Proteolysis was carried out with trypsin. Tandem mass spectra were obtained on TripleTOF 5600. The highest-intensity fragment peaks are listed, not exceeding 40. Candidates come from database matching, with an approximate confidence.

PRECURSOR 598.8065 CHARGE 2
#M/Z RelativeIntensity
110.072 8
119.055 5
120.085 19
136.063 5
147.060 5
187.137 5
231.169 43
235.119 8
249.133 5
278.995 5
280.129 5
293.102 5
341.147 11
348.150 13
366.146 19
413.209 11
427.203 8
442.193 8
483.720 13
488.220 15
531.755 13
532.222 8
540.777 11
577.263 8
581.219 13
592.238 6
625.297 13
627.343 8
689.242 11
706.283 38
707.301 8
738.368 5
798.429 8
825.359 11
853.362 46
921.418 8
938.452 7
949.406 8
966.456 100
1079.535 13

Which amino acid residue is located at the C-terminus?
V, valine.

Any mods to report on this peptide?
No, nothing to report.

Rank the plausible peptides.
NNHPNEFLLV
How sure: 0.95

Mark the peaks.
110.072: immonium H, 231.169: y2, 235.119: internal-HP, 366.146: b3, 483.720: b8²⁺, 531.755: b9-NH3²⁺, 706.283: b6, 825.359: a7, 853.362: b7, 949.406: b8-NH3, 966.456: b8, 1079.535: b9

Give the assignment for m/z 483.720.
The identity of the m/z 483.720 peak is b8²⁺: the first 8 residues (NNHPNEFL), charge 2+.

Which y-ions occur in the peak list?
y2.

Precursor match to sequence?
With a calculated m/z of 598.8066, the error comes to -0.1 ppm.